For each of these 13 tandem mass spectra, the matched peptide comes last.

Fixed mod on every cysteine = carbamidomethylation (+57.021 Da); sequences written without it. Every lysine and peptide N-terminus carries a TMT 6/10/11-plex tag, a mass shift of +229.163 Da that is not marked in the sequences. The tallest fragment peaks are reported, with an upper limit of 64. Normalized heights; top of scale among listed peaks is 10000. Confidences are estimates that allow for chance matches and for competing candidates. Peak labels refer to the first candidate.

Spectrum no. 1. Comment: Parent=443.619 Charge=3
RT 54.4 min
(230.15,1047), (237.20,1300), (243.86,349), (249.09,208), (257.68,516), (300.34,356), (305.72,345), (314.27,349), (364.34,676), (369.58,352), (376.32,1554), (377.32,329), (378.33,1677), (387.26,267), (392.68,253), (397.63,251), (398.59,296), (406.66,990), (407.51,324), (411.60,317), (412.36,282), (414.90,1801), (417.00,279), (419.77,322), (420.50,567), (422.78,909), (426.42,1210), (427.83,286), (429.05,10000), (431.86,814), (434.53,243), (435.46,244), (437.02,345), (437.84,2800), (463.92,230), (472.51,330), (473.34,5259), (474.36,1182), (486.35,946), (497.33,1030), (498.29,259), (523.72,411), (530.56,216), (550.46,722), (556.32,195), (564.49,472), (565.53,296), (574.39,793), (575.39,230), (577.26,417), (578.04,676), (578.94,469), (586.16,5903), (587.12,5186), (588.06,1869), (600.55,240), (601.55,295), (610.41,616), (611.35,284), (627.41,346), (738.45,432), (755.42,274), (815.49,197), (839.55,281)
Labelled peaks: 376.32 (y1) | 473.34 (y2) | 237.20 (y2²⁺) | 574.39 (y3) | 815.49 (y5) | 627.41 (b3) | 755.42 (b4) | 378.33 (b4²⁺) | 429.05 (b5²⁺) | 497.33 (b2-NH3) | 486.35 (a2) | 437.84 (precursor-H2O³⁺) | 377.32 (y1 isotope) | 474.36 (y2 isotope) | 498.29 (b2-NH3 isotope) | 575.39 (y3 isotope)
ID: RQLQTPK (confidence 0.99)

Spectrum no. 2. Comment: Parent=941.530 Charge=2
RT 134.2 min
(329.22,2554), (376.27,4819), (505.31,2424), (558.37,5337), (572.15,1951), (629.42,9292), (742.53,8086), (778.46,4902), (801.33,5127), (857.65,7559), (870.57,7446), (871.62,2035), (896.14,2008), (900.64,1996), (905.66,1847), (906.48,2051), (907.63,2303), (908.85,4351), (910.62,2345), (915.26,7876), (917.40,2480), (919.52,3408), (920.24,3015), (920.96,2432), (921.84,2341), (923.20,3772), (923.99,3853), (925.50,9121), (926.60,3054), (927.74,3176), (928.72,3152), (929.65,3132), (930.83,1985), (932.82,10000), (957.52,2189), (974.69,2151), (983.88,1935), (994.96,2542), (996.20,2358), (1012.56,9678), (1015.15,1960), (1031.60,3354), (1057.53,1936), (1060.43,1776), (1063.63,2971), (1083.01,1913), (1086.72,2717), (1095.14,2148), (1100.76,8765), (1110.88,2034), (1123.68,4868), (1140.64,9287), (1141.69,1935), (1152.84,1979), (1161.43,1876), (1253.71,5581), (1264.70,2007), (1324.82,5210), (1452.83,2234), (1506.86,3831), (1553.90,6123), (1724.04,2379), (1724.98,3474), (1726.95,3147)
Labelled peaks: 376.27 (y1) | 505.31 (y2) | 778.46 (y4) | 925.50 (y5) | 1012.56 (y6) | 1140.64 (y7) | 1253.71 (y8) | 1324.82 (y9) | 1452.83 (y10) | 1553.90 (y11) | 329.22 (b1) | 558.37 (b3) | 629.42 (b4) | 742.53 (b5) | 870.57 (b6) | 957.52 (b7) | 1264.70 (b9) | 1506.86 (b11) | 907.63 (y5-H2O) | 1086.72 (b8-H2O) | 932.82 (precursor-H2O²⁺) | 871.62 (b6 isotope) | 926.60 (y5 isotope) | 1141.69 (y7 isotope)
ID: VTQAIQSFCLEK (confidence 0.99)

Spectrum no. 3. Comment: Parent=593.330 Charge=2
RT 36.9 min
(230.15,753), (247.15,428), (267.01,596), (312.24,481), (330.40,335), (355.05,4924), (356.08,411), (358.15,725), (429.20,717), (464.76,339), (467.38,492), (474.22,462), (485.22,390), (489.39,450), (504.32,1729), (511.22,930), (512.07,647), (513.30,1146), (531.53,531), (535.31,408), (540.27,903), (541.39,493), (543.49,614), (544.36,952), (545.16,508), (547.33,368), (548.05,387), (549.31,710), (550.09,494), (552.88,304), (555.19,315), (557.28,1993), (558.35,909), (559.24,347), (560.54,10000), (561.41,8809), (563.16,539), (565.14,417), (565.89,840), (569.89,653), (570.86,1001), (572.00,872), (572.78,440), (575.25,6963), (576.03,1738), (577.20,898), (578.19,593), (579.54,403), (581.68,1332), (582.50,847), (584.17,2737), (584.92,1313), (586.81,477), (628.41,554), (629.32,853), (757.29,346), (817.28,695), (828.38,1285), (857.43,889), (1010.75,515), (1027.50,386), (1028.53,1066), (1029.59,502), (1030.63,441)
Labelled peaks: 629.32 (y7) | 757.29 (y8) | 828.38 (y9) | 358.15 (b1) | 429.20 (b2) | 557.28 (b3) | 628.41 (b4) | 857.43 (b7) | 540.27 (b3-NH3 or y6-H2O) | 584.17 (precursor-H2O²⁺)
ID: QAQATGAGPR (confidence 0.90)

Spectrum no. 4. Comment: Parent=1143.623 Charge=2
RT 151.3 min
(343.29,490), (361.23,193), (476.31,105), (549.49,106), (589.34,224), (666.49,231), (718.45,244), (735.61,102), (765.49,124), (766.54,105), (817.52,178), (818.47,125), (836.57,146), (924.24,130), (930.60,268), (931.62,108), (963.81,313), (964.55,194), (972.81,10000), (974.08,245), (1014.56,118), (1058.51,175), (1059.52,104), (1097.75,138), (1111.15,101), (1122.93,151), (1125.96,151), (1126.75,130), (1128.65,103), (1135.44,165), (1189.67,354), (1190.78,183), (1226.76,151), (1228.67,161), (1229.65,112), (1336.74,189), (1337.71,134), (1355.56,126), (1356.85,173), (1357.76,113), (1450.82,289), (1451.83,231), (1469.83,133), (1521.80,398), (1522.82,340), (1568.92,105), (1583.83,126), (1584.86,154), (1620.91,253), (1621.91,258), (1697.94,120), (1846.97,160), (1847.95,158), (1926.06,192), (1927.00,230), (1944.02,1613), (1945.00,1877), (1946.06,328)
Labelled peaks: 361.23 (y3) | 476.31 (y4) | 589.34 (y5) | 718.45 (y6) | 817.52 (y7) | 930.60 (y8) | 1189.67 (y10) | 1450.82 (y12) | 1521.80 (y13) | 1620.91 (y14) | 1944.02 (y17) | 972.81 (y17²⁺) | 666.49 (b4) | 1228.67 (b9) | 1469.83 (b11) | 1568.92 (b12) | 1697.94 (b13) | 931.62 (y8 isotope) | 1190.78 (y10 isotope) | 1229.65 (b9 isotope) | 1522.82 (y13 isotope) | 1621.91 (y14 isotope) | 1945.00 (y17 isotope)
ID: LPPEVANFMQLVELDVSR (confidence 0.99)

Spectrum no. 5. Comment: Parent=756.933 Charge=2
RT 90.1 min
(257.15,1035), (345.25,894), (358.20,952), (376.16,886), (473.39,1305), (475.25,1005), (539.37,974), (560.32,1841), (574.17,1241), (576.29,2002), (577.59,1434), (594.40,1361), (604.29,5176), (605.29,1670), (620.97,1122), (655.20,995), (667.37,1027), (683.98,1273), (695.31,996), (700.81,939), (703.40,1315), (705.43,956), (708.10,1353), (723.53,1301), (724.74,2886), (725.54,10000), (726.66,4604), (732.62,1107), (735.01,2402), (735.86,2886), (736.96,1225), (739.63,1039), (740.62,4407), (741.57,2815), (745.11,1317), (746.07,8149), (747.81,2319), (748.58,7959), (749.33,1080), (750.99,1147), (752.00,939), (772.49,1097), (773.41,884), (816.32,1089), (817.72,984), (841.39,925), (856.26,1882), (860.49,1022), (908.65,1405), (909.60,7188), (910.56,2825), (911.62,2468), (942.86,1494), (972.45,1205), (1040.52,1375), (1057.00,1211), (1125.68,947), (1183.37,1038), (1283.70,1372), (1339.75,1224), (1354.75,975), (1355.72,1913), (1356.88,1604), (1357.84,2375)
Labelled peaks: 909.60 (y9) | 1125.68 (y11) | 475.25 (b3) | 604.29 (b4) | 772.49 (b6) | 972.45 (b8) | 257.15 (y2-NH3) | 723.53 (y7-H2O) | 576.29 (a4) | 605.29 (b4 isotope) | 910.56 (y9 isotope)
ID: TGSEPALSPAVVR (confidence 0.90)

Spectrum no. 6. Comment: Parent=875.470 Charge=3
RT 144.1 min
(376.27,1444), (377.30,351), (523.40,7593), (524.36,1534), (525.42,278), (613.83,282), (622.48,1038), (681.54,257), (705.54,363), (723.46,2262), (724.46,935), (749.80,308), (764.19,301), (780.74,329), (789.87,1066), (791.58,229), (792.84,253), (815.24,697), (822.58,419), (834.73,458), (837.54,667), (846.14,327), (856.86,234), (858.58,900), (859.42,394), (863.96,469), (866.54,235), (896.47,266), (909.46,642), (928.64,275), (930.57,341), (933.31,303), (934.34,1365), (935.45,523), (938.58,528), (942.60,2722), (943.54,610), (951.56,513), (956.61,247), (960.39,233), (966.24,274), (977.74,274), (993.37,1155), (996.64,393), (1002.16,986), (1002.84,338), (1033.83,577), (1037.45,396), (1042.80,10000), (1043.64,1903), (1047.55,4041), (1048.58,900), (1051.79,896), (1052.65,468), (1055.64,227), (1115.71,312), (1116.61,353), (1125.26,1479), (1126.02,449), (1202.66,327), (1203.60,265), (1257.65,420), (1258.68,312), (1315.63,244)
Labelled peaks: 376.27 (y1) | 523.40 (y2) | 622.48 (y3) | 723.46 (y4) | 822.58 (y5) | 909.46 (y6) | 996.64 (y7) | 789.87 (y14²⁺) | 846.14 (y15²⁺) | 934.34 (b7) | 1047.55 (b8) | 1257.65 (b10) | 858.58 (b16²⁺) | 951.56 (b18²⁺) | 1002.16 (b19²⁺) | 1051.79 (b20²⁺) | 1125.26 (b21²⁺) | 705.54 (y4-H2O) | 942.60 (b18-H2O²⁺) | 1042.80 (b20-H2O²⁺) | 377.30 (y1 isotope) | 524.36 (y2 isotope) | 724.46 (y4 isotope) | 935.45 (b7 isotope) | 1048.58 (b8 isotope) | 1258.68 (b10 isotope)
ID: DDSSGGWLPLGGSGLSSVTVFK (confidence 0.99)

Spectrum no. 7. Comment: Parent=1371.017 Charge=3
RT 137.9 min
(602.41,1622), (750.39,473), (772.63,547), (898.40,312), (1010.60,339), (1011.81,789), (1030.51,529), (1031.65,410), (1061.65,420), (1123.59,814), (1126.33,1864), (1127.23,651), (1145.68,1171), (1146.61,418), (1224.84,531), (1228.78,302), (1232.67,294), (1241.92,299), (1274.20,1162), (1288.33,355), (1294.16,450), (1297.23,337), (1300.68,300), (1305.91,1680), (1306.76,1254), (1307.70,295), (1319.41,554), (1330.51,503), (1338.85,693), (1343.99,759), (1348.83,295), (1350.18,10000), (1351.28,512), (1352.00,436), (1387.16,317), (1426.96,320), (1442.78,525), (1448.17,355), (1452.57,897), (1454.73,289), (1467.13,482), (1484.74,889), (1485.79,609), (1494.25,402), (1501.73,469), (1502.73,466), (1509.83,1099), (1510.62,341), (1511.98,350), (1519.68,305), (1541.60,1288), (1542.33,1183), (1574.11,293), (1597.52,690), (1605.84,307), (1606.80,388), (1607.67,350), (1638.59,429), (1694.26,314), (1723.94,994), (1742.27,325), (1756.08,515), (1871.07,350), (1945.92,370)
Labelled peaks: 602.41 (y3) | 772.63 (y5) | 1030.51 (y7) | 1145.68 (y8) | 1501.73 (y11) | 750.39 (b5) | 1010.60 (b7) | 1123.59 (b8) | 1224.84 (b9) | 1061.65 (b17²⁺) | 1126.33 (b18²⁺) | 1305.91 (b21²⁺) | 1541.60 (b25²⁺) | 1605.84 (b26²⁺) | 1484.74 (y11-NH3) | 1542.33 (y25-H2O²⁺) | 1454.73 (b11-H2O) | 1031.65 (y7 isotope) | 1146.61 (y8 isotope) | 1485.79 (y11-NH3 isotope) | 1502.73 (y11 isotope)
ID: CSEGSFLLTTFPRPVTVEPM[Oxidation]DQLDDEEGLPEK (confidence 0.90)

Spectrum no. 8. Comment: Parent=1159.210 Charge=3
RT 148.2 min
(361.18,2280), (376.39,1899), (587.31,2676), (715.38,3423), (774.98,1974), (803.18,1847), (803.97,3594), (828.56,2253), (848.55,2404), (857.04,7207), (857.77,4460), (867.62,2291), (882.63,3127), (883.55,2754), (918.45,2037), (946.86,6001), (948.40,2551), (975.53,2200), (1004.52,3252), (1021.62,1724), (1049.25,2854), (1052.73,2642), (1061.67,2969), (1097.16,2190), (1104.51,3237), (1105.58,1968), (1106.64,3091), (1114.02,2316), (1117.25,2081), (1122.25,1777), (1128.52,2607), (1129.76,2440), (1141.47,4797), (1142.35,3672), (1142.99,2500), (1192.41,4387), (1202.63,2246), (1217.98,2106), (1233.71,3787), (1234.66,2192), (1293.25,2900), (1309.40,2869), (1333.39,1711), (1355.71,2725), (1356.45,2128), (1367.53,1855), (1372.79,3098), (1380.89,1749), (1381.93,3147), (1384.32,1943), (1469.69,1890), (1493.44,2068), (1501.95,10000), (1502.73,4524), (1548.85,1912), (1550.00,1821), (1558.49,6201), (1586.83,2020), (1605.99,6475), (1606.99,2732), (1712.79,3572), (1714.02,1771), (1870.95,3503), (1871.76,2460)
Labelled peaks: 361.18 (y3) | 587.31 (y5) | 715.38 (y6) | 828.56 (y7) | 975.53 (y8) | 1104.51 (y9) | 1233.71 (y10) | 1380.89 (y11) | 1548.85 (y13) | 774.98 (y13²⁺) | 1605.99 (y14) | 882.63 (y16²⁺) | 946.86 (y17²⁺) | 1142.99 (y20²⁺) | 1192.41 (b9) | 1355.71 (b10) | 1469.69 (b11) | 1712.79 (b13) | 857.04 (b13²⁺) | 1870.95 (b15) | 1122.25 (b19²⁺) | 1501.95 (b25²⁺) | 1558.49 (b26²⁺) | 1586.83 (b27²⁺) | 1105.58 (y9 isotope) | 1234.66 (y10 isotope) | 1550.00 (y13 isotope) | 1606.99 (y14 isotope) | 1871.76 (b15 isotope)
ID: AGQSTEEEMYNNESAGPAFEEFLQLLGER (confidence 0.99)

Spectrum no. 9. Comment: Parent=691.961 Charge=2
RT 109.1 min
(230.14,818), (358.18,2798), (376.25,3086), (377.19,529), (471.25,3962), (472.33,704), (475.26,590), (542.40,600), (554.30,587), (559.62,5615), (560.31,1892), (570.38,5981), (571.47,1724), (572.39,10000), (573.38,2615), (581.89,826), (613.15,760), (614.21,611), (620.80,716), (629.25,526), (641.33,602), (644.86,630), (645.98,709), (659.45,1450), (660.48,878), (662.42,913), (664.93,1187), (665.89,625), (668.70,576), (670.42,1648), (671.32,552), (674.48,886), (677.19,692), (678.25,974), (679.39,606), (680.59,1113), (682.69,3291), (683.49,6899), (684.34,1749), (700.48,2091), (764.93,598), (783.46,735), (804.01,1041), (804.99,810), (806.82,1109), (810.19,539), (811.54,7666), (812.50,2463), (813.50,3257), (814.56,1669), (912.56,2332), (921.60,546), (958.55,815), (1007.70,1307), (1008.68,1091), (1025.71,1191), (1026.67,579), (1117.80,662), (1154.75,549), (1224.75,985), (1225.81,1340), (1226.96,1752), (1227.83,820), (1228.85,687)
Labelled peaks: 376.25 (y1) | 475.26 (y2) | 572.39 (y3) | 700.48 (y4) | 813.50 (y5) | 912.56 (y6) | 1025.71 (y7) | 358.18 (b1) | 471.25 (b2) | 570.38 (b3) | 811.54 (b5) | 1007.70 (b7) | 554.30 (y3-H2O) | 542.40 (a3) | 783.46 (a5) | 682.69 (precursor-H2O²⁺) | 377.19 (y1 isotope) | 472.33 (b2 isotope) | 571.47 (b3 isotope) | 573.38 (y3 isotope) | 812.50 (b5 isotope) | 814.56 (y5 isotope) | 1026.67 (y7 isotope)
ID: QLVLQPVK (confidence 0.99)

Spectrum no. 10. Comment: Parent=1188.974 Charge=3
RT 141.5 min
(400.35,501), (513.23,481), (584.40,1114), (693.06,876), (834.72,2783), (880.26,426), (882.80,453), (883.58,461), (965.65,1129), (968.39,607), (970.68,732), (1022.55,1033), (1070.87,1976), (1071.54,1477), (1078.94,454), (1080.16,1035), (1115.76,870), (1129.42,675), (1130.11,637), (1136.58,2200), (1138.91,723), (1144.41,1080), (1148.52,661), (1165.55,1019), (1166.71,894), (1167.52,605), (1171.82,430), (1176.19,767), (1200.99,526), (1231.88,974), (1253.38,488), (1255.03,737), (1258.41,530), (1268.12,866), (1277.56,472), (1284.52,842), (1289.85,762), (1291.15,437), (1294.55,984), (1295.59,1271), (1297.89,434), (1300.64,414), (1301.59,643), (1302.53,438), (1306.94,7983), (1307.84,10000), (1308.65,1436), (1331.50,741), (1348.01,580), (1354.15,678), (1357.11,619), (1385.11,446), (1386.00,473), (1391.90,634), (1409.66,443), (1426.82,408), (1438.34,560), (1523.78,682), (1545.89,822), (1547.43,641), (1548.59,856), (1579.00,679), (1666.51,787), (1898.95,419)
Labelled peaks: 1165.55 (y10) | 1294.55 (y11) | 1409.66 (y12) | 400.35 (b2) | 513.23 (b3) | 584.40 (b4) | 970.68 (b7) | 693.06 (b9²⁺) | 834.72 (b12²⁺) | 965.65 (b14²⁺) | 1022.55 (b15²⁺) | 1078.94 (b16²⁺) | 1136.58 (b17²⁺) | 1200.99 (b18²⁺) | 1523.78 (b24²⁺) | 1148.52 (y10-NH3) | 1277.56 (y11-NH3) | 1166.71 (y10 isotope)
ID: VALALCLGKPADVYLIDEPSAYLDSEQR (confidence 0.90)

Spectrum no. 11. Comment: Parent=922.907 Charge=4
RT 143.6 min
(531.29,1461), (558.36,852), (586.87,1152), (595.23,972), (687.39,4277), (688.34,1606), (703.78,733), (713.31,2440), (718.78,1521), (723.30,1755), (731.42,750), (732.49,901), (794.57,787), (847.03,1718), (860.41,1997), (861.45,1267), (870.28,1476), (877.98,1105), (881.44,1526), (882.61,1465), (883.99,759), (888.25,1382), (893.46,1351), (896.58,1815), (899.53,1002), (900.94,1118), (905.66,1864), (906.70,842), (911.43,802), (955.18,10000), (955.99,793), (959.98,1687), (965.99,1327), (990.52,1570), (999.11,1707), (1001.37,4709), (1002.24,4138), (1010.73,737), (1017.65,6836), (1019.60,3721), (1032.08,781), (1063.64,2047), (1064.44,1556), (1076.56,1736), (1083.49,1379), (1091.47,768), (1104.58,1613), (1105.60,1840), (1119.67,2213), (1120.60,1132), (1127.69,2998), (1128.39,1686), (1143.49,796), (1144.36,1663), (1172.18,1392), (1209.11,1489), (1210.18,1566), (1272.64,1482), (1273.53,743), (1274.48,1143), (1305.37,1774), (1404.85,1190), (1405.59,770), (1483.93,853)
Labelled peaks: 595.23 (y5) | 723.30 (y6) | 794.57 (y7) | 881.44 (y8) | 999.11 (y17²⁺) | 1063.64 (y18²⁺) | 1127.69 (y19²⁺) | 1209.11 (y20²⁺) | 1001.37 (y25³⁺) | 558.36 (b4) | 687.39 (b5) | 899.53 (b7) | 1143.49 (b9) | 1272.64 (b10) | 1404.85 (b22²⁺) | 1483.93 (b24²⁺) | 688.34 (b5 isotope)
ID: LSGAEPDDEEYQEFEEMLEHAESAQDFASR (confidence 0.99)

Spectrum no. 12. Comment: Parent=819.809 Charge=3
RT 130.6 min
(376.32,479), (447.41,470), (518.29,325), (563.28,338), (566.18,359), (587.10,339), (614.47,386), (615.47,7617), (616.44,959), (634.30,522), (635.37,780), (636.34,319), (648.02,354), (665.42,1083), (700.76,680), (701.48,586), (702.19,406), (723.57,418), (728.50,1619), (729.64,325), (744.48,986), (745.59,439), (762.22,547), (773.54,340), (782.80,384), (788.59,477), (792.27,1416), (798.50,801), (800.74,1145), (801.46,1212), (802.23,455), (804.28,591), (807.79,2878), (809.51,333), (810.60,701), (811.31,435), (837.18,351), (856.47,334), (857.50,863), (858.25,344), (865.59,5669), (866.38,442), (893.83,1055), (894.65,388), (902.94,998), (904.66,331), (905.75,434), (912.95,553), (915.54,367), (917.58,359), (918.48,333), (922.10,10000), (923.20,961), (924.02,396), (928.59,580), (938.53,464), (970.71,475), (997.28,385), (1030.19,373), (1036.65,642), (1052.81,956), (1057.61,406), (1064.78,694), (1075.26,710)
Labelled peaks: 376.32 (y1) | 447.41 (y2) | 518.29 (y3) | 615.47 (y4) | 728.50 (y5) | 857.50 (y6) | 1057.61 (y8) | 665.42 (b7²⁺) | 744.48 (b9²⁺) | 800.74 (b10²⁺) | 865.59 (b11²⁺) | 922.10 (b12²⁺) | 616.44 (y4 isotope) | 729.64 (y5 isotope)
ID: KAEPMQWASLELPAAK (confidence 0.99)

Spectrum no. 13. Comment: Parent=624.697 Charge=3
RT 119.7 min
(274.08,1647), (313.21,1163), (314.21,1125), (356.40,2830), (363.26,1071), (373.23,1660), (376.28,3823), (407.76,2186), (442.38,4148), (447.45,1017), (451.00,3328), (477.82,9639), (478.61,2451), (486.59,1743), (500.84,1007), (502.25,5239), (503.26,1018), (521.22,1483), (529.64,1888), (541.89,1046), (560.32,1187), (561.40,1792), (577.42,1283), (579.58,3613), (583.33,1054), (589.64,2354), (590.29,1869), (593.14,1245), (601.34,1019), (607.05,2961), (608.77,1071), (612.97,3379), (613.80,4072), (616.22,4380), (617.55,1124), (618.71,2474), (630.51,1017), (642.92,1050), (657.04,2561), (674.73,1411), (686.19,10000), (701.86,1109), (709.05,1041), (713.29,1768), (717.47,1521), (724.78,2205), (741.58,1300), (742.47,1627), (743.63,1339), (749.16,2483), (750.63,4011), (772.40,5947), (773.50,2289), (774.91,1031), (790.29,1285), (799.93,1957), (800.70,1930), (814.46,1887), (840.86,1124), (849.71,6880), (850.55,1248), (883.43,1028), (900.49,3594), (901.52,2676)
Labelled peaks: 274.08 (y2) | 373.23 (y3) | 502.25 (y4) | 601.34 (y5) | 772.40 (y7) | 900.49 (y8) | 451.00 (y8²⁺) | 630.51 (b4) | 814.46 (b6) | 579.58 (b10²⁺) | 686.19 (b12²⁺) | 750.63 (b13²⁺) | 799.93 (b14²⁺) | 849.71 (b15²⁺) | 583.33 (y5-H2O) | 503.26 (y4 isotope) | 773.50 (y7 isotope)
ID: TVLSIASAQGNVEVVR (confidence 0.99)

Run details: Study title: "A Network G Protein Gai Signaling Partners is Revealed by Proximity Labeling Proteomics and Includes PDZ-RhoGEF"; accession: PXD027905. Species of origin: Homo sapiens. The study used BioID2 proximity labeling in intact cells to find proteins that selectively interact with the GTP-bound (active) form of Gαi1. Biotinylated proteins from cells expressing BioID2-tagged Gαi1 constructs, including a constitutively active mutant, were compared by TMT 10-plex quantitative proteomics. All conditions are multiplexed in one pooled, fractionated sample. Reduction with DTT, chloroacetamide alkylation, trypsin digestion, C18 desalting, TMT10plex labeling, pooled, high-pH reversed-phase fractionation into 8 fractions; nano-LC C18 50 cm, Orbitrap Fusion, multinotch SPS-MS3 quantitation. The peptides come from proteins digested with trypsin. Fragment spectra were generated by CID and measured on Orbitrap Fusion. Fragment tolerance: 0.5 m/z.